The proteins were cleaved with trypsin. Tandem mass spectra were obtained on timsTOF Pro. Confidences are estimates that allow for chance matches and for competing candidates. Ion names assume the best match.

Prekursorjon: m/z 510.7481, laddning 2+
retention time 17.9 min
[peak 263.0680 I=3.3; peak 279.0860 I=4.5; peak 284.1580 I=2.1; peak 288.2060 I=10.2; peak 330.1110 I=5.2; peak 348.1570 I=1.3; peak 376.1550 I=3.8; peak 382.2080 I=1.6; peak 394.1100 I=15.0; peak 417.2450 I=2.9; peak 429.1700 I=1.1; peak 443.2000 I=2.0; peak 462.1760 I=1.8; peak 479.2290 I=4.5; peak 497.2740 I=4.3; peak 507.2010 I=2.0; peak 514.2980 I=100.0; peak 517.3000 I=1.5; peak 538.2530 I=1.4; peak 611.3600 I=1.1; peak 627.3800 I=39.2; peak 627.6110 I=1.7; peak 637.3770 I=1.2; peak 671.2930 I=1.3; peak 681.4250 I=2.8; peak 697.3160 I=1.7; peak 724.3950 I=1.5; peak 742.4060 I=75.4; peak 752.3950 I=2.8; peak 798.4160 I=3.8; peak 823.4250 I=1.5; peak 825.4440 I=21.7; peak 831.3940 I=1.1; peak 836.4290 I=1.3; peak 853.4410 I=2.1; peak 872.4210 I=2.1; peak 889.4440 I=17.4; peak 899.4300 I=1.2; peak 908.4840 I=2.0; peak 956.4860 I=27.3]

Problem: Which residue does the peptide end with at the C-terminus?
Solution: R, arginine.

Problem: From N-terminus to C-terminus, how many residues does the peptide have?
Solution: Residues: 8.

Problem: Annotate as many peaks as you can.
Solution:
263.0680  internal M[Oxidation]D
279.0860  b2+
288.2060  y2+
330.1110  b3-CH4SO+
376.1550  internal M[Oxidation]DI
394.1100  b3+
417.2450  y3+
497.2740  y4-NH3+
507.2010  b4+
514.2980  y4+
627.3800  y5+
724.3950  y6-H2O+
742.4060  y6+
825.4440  y7-CH4SO+
872.4210  y7-NH3+
889.4440  y7+

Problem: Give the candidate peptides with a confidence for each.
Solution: MM[Oxidation]DIPEIR, 0.98

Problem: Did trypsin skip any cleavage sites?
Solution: Zero.

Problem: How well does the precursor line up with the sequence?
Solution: Compared with the calculated m/z (510.7463), the error amounts to +3.6 ppm.